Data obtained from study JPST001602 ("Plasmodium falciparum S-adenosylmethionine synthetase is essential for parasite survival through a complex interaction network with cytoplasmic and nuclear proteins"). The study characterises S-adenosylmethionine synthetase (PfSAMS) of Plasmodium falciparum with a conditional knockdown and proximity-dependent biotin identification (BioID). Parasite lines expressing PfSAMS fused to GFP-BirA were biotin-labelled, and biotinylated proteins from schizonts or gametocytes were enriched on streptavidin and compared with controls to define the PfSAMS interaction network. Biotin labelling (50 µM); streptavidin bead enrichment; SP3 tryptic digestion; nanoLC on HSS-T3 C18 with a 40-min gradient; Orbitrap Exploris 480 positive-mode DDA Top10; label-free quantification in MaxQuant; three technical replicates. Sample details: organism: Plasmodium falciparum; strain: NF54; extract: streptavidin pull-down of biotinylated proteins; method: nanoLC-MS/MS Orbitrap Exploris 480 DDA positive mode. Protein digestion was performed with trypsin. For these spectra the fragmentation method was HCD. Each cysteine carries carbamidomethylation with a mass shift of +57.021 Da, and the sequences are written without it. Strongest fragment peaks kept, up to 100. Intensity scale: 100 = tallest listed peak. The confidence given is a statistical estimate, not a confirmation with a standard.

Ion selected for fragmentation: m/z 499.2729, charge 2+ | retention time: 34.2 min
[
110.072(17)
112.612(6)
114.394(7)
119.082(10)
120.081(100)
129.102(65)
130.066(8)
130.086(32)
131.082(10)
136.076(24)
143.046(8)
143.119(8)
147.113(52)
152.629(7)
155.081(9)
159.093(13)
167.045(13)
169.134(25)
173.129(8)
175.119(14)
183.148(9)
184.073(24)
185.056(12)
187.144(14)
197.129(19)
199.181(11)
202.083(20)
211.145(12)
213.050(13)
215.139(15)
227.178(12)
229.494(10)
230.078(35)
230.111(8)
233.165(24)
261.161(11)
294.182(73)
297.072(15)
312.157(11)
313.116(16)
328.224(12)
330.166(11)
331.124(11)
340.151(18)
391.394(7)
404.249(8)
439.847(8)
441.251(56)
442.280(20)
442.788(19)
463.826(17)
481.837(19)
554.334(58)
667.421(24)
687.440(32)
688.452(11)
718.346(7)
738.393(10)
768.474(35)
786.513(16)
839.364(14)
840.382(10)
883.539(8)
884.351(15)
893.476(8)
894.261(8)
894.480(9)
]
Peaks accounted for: 147.113: y1 +K, 294.182: y2 +F, 441.251: y3 +F, 554.334: y4 +L, 667.421: y5 +I, 768.474: y6 +T, 230.078: b2 +ND, 331.124: b3 +T, 129.102: y1-H2O, 130.086: y1-NH3, 213.050: b2-NH3, 313.116: b3-H2O, 202.083: a2, 187.144: int(TI-CO), 197.129: int(TI-H2O), 199.181: int(IL-CO), 215.139: int(TI), 227.178: int(IL), 233.165: int(LF-CO), 261.161: int(LF), 312.157: int(DTI-H2O), 328.224: int(TIL), 330.166: int(DTI), 120.081: immonium F
Interpretation: NDTILFFK [0.99]
Modified residues: none | Chemical formula: C48H72N10O13 | Calculated monoisotopic mass: 996.5280 Da | Precursor error: +3.2 ppm | Intensity explained: 57% | Backbone bonds with an ion: 6 of 7